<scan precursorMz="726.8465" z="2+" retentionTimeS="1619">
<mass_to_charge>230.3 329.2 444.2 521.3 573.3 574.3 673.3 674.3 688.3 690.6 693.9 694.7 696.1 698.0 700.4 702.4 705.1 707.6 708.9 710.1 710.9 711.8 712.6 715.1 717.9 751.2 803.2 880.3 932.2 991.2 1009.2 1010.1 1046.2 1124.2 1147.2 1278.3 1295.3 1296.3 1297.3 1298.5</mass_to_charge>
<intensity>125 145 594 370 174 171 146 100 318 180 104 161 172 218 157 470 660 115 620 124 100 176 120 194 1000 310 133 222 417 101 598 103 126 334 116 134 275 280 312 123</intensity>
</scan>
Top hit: (+229.16)-VDEETENTMR 99%
Modifications: a TMT 6/10/11-plex tag on the N-terminus | Intensity explained: 50% | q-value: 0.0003 | From protein: Collagen alpha-1(XII) chain (COL12A1, Q99715) | Location: 1004-1013 | Organism: Homo sapiens | Precursor neutral mass: 1451.678 Da | Residues whose order the peaks leave open: T8-M9
Peak annotations: 521.3 (y4); 751.2 (y6); 880.3 (y7); 1009.2 (y8); 1124.2 (y9); 329.2 (b1); 444.2 (b2); 573.3 (b3); 702.4 (b4); 803.2 (b5); 932.2 (b6); 1046.2 (b7); 1278.3 (b9); 717.9 (precursor-H2O(2+)); 1010.1 (y8 isotope)

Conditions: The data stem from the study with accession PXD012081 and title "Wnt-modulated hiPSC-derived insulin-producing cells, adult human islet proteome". The sample derives from Homo sapiens. Sample conditions: run type: fraction series; material: hiPSC-derived pancreatic endocrine cells and adult pancreatic islets (mixed in TMT pool); extract: basic pH reversed-phase peptide fraction. The sample was digested using trypsin. The fragmentation method was CID, and the measurements were made on Orbitrap Fusion. Fragment m/z values are accurate only to about 0.5.